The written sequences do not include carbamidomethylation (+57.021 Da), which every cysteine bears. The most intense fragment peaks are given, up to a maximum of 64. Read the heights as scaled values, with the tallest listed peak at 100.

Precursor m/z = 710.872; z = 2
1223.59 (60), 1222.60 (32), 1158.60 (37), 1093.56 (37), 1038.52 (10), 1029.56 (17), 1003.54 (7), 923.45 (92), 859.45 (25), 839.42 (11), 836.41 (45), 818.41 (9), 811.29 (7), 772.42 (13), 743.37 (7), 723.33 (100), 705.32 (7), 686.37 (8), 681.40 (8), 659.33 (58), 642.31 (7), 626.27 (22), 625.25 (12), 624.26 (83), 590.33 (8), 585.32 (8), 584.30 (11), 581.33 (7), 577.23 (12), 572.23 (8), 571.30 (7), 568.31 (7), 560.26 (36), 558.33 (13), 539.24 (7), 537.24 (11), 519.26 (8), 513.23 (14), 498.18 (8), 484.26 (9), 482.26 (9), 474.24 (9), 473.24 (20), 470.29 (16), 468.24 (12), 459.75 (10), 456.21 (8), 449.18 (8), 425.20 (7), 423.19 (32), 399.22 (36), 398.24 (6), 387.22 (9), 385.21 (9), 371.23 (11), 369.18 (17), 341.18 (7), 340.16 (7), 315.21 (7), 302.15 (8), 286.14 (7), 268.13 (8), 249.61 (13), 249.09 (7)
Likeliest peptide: VVEGLSIVSNM(+15.99)EK
P(correct): 99%
Order not shown by the fragments: M11-K13
Interpreted peaks: internal-GLSI at 371.23; b4 at 385.21; internal-SIVS at 387.22; internal-VEGL at 399.22; y3 at 423.19; y4 at 537.24; y5-CH4SO at 560.26; b6 at 585.32; y5 at 624.26; y6-CH4SO at 659.33; y6-H2O at 705.32; y6 at 723.33; y7-CH4SO at 772.42; y7-H2O at 818.41; y7 at 836.41; y8-CH4SO at 859.45; y8 at 923.45; y10-CH4SO at 1029.56; y10 at 1093.56; y11-CH4SO at 1158.60; y11 at 1222.60

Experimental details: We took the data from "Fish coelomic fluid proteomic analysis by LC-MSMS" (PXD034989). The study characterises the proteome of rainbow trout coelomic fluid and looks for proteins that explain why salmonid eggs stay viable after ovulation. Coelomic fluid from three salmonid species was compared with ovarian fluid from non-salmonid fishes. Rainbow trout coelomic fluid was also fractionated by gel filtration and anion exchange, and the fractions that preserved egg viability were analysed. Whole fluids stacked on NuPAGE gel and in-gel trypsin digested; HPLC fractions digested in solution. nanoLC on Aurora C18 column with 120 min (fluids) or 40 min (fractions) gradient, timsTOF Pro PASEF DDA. Cleaved with trypsin. Tandem mass spectra were obtained on timsTOF Pro.